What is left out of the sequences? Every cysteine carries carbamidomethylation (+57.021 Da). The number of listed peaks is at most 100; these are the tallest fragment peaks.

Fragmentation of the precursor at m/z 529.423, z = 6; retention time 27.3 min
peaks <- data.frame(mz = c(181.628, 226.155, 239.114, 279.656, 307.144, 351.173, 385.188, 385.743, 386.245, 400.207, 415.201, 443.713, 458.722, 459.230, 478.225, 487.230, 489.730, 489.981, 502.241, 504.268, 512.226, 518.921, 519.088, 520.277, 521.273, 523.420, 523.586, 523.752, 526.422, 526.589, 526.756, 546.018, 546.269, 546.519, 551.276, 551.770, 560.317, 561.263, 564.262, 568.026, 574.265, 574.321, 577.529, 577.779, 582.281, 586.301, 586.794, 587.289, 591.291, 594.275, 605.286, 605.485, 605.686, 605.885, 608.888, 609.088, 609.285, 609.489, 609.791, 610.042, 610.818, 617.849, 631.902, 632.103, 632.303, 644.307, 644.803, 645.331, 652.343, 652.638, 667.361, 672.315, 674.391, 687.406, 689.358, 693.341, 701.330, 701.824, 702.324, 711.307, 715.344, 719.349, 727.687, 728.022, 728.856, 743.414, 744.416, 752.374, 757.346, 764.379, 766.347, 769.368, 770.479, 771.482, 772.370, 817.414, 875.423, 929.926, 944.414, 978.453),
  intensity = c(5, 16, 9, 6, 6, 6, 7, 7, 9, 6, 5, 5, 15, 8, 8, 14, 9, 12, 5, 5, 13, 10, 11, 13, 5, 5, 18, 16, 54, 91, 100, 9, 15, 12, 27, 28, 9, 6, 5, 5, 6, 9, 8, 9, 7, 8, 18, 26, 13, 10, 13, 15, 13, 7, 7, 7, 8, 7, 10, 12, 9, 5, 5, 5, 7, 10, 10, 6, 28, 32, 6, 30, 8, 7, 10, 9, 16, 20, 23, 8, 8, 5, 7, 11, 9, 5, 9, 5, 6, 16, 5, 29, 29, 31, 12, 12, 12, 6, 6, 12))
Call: QPLHDQQGSPKPGEESLSDRESQHKDEL
How sure: 90%
Elemental formula: C131H207N41O51
Matched intensity: 33%
Cleavages seen: 9 of 27
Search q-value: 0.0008
Peak annotations:
b6-H2O^2	351.173
b7-H2O^2	415.201
b8-H2O^2	443.713
y4	504.268
prec-H2O^6	526.422
prec-NH3^6	526.589
prec-NH3^6 iso1	526.756
b5-NH3	574.265
b5	591.291
y17^3	652.638
y11^2	672.315
b6-NH3	702.324
b6	719.349
y19^3	727.687
y19^3 iso1	728.022
y12^2	728.856
y13^2	772.370
y16^2	929.926
y17^2	978.453

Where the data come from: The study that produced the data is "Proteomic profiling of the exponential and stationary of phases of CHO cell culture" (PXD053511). organism=Cricetulus griseus. The sample: strain: CHO-K1GS (non-antibody producing); material: cell pellet; medium: CD FortiCHO with 4 mM L-glutamine; treatment: cycloheximide before harvest; dose: 100 µg/ml for 5 min; time: 96 h (exponential phase). Protease: trypsin. Instrument = Orbitrap Eclipse; fragmentation = HCD.